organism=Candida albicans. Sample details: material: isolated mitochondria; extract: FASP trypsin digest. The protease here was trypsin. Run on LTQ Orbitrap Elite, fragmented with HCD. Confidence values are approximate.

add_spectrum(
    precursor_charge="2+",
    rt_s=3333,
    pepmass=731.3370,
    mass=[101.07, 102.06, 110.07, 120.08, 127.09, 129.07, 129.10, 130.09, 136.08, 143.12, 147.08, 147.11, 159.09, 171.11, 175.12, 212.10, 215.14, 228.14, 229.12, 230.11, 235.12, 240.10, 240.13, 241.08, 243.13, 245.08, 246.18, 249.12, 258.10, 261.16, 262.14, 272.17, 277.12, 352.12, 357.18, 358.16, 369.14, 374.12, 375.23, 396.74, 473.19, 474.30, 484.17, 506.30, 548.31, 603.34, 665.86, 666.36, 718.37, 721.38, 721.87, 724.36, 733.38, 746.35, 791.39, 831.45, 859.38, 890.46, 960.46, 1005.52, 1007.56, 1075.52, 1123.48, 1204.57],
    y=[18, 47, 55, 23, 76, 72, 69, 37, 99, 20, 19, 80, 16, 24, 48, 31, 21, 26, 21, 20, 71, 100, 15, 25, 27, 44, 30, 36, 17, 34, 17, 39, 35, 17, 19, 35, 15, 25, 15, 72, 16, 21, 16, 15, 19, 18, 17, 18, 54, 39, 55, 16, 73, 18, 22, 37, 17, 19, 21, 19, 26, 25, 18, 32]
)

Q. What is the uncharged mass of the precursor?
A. With 1.00728 as the proton mass, (m/z − 1.00728) × 2 = 1460.659 Da.

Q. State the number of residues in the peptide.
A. Number of residues: 12.

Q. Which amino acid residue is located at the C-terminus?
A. Lysine, symbol K.

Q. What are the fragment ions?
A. 147.11 y1 +K, 246.18 y2 +V, 474.30 y4 +EV, 603.34 y5 +E, 718.37 y6 +D, 831.45 y7 +I, 1075.52 y9 +DE, 1204.57 y10 +E, 129.10 y1-H2O, 130.09 y1-NH3, 240.10 b2-H2O, 241.08 b2-NH3, 369.14 b3-H2O, 484.17 b4-H2O, 102.06 a1, 230.11 a2, 374.12 EDE internal, 101.07 imm(Q)

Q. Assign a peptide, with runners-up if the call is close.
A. EQEDEIDEEVVK, 0.99